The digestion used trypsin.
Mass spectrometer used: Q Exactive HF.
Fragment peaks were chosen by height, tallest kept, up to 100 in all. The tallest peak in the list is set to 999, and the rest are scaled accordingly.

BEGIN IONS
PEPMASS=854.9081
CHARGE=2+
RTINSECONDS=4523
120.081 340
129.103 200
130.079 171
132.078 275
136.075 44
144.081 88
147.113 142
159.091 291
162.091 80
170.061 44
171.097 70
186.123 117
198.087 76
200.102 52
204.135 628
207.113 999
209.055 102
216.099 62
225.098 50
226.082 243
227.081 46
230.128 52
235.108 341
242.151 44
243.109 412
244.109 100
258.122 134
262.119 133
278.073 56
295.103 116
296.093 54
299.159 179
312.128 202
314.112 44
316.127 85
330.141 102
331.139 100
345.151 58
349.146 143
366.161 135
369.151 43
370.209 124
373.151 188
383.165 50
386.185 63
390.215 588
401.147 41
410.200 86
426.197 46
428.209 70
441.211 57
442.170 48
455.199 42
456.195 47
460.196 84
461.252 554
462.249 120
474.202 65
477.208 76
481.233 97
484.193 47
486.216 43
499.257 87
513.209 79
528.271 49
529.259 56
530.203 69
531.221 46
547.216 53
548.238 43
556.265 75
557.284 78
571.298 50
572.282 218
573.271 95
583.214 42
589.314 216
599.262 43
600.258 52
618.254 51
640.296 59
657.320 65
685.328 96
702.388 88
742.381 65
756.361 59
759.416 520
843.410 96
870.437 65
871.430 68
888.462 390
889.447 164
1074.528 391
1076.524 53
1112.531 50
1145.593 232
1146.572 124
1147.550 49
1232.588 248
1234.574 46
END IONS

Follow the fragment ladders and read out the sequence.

The precursor has m/z 854.9081 and charge 2+, which gives a neutral mass of 1707.802 Da.

y ladder (C-terminus first), start = water + proton (19.018):
y1 147.113: +128.095 = K
y2 204.135: +57.022 = G
y3 390.215: +186.080 = W
y4 461.252: +71.037 = A
y5 589.314: +128.062 = Q
y6 702.388: +113.074 = L/I
y7 759.416: +57.028 = G
y8 888.462: +129.046 = E
y9 1074.528: +186.066 = W
y11 1232.588: +158.060 = a gap consistent with A + S, or G + T
Remainder from the last y ion to MH+: 476.22 = an unread stretch

Stepping through the b ions from the N-terminus, beginning from a proton (1.007):
b2 235.108: +234.101 = a gap consistent with A + Y, or F + S, or H + P
b3 349.146: +114.038 = N
b4 477.208: +128.062 = Q

These singly charged ions give only part of the sequence: [234.101 Da]NQ[158.060 Da]WEGLQAWGK. I and L are not distinguished.

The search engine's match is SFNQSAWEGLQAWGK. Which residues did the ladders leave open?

SF weighs 234.100, for the gap of 234.101.
SA weighs 158.069, for the gap of 158.060.
The whole peptide comes to 1707.801 Da, against 1707.802 measured.

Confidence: high, 99%
Assignments: 207.113 is a2, 204.135 is y2, 390.215 is y3, 461.252 is y4, 759.416 is y7, 243.109 is internal NQ, 1074.528 is y9, 888.462 is y8, 235.108 is b2, 120.081 is immonium F, 159.091 is immonium W, 1232.588 is y11, 1145.593 is y10, 572.282 is y5-NH3, 589.314 is y5, 312.128 is internal NQS-H2O, 129.103 is y1-H2O, 373.151 is internal WEG, 349.146 is b3, 147.113 is y1, 258.122 is internal AW, 262.119 is internal FN, 370.209 is internal GLQA, 186.123 is y2-H2O, 330.141 is internal NQS, 331.139 is b3-H2O, 244.109 is internal WG, 702.388 is y6, 477.208 is b4, 198.087 is internal QS-H2O, 871.430 is y8-NH3, 870.437 is y8-H2O, 742.381 is y7-NH3, 474.202 is internal SAWE, 386.185 is internal QAW, 216.099 is internal QS, 529.259 is y9-NH3(2+), 547.216 is b5-NH3, 230.128 is internal AW-CO, 200.102 is internal QA, 618.254 is b6-NH3, 242.151 is internal LQ